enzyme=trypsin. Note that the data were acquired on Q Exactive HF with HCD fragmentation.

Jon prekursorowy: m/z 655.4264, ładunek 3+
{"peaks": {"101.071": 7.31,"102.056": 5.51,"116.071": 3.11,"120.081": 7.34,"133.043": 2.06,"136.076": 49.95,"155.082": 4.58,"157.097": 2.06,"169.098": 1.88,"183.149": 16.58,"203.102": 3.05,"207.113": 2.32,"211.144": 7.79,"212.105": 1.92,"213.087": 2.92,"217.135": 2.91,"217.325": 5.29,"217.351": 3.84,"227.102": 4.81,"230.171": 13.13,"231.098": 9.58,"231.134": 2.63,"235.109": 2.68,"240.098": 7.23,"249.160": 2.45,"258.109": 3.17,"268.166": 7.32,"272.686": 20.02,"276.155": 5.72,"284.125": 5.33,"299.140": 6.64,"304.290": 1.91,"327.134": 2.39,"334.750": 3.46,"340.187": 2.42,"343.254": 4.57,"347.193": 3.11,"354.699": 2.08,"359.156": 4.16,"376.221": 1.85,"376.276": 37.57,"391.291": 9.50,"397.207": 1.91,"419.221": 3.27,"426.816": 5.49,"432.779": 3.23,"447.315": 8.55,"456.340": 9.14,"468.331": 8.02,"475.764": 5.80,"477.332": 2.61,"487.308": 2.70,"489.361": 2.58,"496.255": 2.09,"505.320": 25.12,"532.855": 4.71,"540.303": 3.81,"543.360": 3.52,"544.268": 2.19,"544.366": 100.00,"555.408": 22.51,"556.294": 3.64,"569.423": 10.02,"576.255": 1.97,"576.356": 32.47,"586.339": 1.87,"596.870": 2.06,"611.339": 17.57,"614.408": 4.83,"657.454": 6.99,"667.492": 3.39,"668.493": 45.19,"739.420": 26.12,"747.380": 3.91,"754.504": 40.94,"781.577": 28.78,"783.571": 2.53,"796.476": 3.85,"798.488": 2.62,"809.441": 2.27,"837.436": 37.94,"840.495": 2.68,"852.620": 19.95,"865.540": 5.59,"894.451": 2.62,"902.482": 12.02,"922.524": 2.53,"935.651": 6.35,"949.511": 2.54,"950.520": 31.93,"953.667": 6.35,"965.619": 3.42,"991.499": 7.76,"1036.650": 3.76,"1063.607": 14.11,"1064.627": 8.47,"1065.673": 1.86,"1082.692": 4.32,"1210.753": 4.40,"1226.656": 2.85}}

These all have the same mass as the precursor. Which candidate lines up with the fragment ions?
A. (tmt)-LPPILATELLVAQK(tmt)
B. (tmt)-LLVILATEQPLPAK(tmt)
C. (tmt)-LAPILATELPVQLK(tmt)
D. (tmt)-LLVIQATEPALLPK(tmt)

Select B ((tmt)-LLVILATEQPLPAK(tmt)).

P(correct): 99%
Identified fragments: 101.071 = imm(Q); 102.056 = imm(E); 230.171 = cleaved tag; 272.686 = y3^2; 343.254 = b1; 359.156 = TEQ internal; 376.276 = y1; 447.315 = y2; 456.340 = b2; 544.366 = y3; 555.408 = b3; 657.454 = y4; 668.493 = b4; 754.504 = y5; 781.577 = b5; 852.620 = b6; 865.540 = y6-NH3; 935.651 = b7-H2O; 953.667 = b7; 1210.753 = b9